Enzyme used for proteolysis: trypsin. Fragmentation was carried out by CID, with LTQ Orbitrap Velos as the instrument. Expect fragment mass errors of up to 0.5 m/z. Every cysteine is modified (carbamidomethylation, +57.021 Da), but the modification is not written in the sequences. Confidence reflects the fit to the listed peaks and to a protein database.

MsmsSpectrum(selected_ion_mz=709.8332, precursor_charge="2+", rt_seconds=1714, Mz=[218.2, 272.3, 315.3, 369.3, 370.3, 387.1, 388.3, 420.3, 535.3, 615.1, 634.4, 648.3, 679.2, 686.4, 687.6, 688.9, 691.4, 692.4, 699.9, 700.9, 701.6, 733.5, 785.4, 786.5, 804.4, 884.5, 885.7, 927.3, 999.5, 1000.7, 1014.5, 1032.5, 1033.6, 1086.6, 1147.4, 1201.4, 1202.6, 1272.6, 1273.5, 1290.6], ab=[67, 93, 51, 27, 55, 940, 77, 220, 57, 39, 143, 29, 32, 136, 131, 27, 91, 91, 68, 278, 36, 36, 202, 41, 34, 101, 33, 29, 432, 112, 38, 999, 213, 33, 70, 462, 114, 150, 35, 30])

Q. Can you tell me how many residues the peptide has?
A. 13 residues in total.

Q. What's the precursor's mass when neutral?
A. 1417.652 Da, where the mass equals 2 times (m/z − 1.00728).

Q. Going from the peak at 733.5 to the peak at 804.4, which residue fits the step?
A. For a gap of 70.9, the match is alanine (A), with residue mass 71.0.

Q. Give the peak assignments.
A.
- 218.2: y2
- 420.3: y4
- 535.3: y5
- 634.4: y6
- 733.5: y7
- 804.4: y8
- 1032.5: y10
- 1147.4: y11
- 272.3: b2
- 387.1: b3
- 686.4: b6
- 785.4: b7
- 884.5: b8
- 999.5: b9
- 1086.6: b10
- 1201.4: b11
- 1272.6: b12
- 315.3: y3-18
- 1014.5: y10-18
- 369.3: b3-18
- 370.3: b3-17
- 700.9: precursor-18^2
- 388.3: b3 isotope
- 885.7: b8 isotope
- 1000.7: b9 isotope
- 1033.6: y10 isotope
- 1202.6: b11 isotope
- 1273.5: b12 isotope

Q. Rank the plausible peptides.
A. RDDPMAVVDSDAK
Match confidence: almost certain